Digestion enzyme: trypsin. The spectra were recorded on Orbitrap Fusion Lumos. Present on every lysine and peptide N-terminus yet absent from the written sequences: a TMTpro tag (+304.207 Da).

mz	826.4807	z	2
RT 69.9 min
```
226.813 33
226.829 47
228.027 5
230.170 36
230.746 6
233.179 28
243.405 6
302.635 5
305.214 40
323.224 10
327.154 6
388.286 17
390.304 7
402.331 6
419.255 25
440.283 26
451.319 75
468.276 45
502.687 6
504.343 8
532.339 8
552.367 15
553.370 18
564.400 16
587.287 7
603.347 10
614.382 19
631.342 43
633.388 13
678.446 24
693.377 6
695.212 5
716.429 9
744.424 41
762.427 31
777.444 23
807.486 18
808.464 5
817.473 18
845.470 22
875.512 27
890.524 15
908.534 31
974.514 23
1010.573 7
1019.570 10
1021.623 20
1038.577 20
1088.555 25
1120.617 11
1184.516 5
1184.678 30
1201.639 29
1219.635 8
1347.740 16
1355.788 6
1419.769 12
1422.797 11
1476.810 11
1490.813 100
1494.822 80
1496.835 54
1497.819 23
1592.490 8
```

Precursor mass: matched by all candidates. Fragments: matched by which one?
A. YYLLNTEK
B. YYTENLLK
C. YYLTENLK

YYLTENLK, candidate C.

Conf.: 99%
Peak assignments: 451.319 y1 +K, 564.400 y2 +L, 678.446 y3 +N, 807.486 y4 +E, 908.534 y5 +T, 1021.623 y6 +L, 1184.678 y7 +Y, 468.276 b1 +Y, 631.342 b2 +Y, 744.424 b3 +L, 845.470 b4 +T, 974.514 b5 +E, 1088.555 b6 +N, 1201.639 b7 +L, 890.524 y5-H2O, 440.283 a1, 603.347 a2, 716.429 a3, 817.473 p-H2O^2+, 305.214 tag ion